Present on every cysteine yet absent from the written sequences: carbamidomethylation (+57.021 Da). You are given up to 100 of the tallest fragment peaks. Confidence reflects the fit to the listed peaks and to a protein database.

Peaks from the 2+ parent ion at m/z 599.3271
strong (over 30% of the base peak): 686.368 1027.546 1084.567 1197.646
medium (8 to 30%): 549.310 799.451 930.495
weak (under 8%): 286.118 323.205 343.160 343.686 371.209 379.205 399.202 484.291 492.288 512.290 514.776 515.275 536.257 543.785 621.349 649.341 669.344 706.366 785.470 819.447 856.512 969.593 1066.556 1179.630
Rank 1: IGPMLHGLFGR 0.99
Intensity explained: 94%
Backbone bonds with an ion: 8 of 10
Organism: Periconia digitata
Observed mass: 1196.640 Da
Peak identities: 379.205 y3 +FGR | 492.288 y4 +L | 549.310 y5 +G | 686.368 y6 +H | 343.686 y6^2 | 799.451 y7 +L | 930.495 y8 +M | 1027.546 y9 +P | 1084.567 y10 +G | 399.202 b4 | 512.290 b5 +L | 649.341 b6 +H | 706.366 b7 +G | 819.447 b8 +L | 669.344 y6-17 | 371.209 a4 | 484.291 a5 | 621.349 a6 | 1197.646 parent | 286.118 int(GPM) | 536.257 int(PMLHG)
Probable second peptide in the scan: NDIAVPESILK (2+, m/z 599.83): 343.160 b3 | 785.470 y7 | 856.512 y8 | 969.593 y9

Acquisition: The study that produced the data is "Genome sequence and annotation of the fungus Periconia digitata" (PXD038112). Origin (species): Periconia digitata. Sample details: strain: Y3 (CNCM I-4278); material: mycelium. Cleavage enzyme: trypsin. The instrument was timsTOF Pro.